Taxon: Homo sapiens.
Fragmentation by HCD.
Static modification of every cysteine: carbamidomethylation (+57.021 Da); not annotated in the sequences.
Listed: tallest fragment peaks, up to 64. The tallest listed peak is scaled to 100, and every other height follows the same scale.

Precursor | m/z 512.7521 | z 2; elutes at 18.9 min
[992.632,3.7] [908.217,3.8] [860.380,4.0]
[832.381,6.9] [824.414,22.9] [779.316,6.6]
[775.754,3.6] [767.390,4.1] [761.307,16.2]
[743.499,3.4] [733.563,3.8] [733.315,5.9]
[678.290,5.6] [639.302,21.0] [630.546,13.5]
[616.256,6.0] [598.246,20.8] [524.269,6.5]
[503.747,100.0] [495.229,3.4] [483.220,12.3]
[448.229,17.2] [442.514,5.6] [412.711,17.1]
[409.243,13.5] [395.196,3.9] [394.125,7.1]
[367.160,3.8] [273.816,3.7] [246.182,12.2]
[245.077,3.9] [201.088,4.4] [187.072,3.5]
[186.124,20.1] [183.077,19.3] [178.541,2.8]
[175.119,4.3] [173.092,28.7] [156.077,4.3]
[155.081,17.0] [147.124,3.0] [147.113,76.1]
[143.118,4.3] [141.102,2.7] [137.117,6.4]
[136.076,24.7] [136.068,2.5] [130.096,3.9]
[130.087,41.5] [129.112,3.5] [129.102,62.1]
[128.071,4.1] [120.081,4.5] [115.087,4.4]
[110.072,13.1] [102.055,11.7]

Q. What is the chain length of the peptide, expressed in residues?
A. The peptide has 9 residues.

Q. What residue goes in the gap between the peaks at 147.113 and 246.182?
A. A difference of 99.069 is observed; it matches valine (V), residue mass 99.068.

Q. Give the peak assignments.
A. y1 +K = 147.113, y2 +V = 246.182, y3 +Y = 409.243, y4 +D = 524.269, y5 +D = 639.302, y6 +K = 767.390, y7 +G = 824.414, y7^2 = 412.711, y8^2 +A = 448.229, b2 +EA = 201.088, b6 = 616.256, b7 +Y = 779.316, y1-H2O = 129.102, y1-NH3 = 130.087, b2-H2O = 183.077, b5-H2O = 483.220, b6-H2O = 598.246, b7-H2O = 761.307, b8-H2O = 860.380, a1 = 102.055, a2 = 173.092, precursor-H2O^2 = 503.747, int. GK = 186.124, int. DDY = 394.125, immonium Y = 136.076

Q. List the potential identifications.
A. EAGKDDYVK
Match probability: 0.99